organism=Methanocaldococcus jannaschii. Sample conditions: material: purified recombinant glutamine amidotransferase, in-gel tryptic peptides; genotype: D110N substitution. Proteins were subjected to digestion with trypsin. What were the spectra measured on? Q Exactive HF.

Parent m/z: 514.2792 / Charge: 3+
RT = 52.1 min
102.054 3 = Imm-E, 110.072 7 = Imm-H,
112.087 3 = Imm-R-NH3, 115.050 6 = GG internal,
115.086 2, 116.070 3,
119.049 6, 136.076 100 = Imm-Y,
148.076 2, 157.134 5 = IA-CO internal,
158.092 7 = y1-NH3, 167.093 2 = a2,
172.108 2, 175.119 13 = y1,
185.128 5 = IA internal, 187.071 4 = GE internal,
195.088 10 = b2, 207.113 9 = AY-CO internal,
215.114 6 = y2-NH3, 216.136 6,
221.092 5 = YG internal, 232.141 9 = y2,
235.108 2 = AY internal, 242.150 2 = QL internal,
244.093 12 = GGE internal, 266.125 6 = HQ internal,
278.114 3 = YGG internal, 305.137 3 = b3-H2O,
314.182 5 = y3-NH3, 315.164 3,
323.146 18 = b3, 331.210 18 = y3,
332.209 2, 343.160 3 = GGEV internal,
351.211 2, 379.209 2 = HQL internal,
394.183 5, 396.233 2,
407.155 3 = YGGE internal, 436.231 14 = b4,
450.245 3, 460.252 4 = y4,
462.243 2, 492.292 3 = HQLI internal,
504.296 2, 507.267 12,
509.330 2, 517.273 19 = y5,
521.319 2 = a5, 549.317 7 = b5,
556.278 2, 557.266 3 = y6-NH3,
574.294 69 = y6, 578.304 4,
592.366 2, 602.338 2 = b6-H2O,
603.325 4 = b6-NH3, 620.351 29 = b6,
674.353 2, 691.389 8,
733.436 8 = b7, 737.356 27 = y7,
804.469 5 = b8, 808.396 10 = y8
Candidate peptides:
  GHQLIALAYGGEVGR, 99%
Precursor mass error: -0.0 ppm; Bonds covered: 13 of 14; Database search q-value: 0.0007; Protein match: GMP synthase [glutamine-hydrolyzing] subunit A (guaAA, Q58970); Observed mass: 1539.816 Da; Stretches of unproven order: G1-H2